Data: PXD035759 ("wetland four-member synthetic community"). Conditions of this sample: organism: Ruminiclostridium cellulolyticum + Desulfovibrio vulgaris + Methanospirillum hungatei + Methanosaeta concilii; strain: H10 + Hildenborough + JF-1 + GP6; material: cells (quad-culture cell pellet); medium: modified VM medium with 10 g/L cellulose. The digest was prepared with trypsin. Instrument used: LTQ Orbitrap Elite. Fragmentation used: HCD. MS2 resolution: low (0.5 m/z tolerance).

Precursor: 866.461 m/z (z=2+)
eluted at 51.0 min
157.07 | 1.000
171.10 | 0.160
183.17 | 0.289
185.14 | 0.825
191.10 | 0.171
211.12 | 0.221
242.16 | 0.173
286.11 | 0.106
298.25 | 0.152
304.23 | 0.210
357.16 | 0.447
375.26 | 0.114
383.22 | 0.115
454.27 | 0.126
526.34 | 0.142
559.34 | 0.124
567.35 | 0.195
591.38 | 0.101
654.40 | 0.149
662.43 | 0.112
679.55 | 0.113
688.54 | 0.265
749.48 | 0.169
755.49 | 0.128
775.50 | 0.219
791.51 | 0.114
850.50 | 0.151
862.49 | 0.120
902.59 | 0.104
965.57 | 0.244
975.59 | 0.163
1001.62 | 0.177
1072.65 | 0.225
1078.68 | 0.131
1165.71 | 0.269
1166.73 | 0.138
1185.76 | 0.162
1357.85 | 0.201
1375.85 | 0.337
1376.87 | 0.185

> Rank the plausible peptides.
AIGDPLSIDTKFVALGD 99%

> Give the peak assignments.
157.07 -> a2, 185.14 -> b2, 191.10 -> y2, 242.16 -> b3, 286.11 -> y3-H2O, 304.23 -> y3, 357.16 -> b4, 375.26 -> y4, 454.27 -> b5, 567.35 -> b6, 654.40 -> b7, 679.55 -> b13²⁺ or y13-H2O²⁺, 688.54 -> y13²⁺, 749.48 -> y7, 850.50 -> y8, 965.57 -> y9, 1078.68 -> y10, 1165.71 -> y11, 1166.73 -> y11 iso1, 1357.85 -> b13, 1375.85 -> y13, 1376.87 -> y13 iso1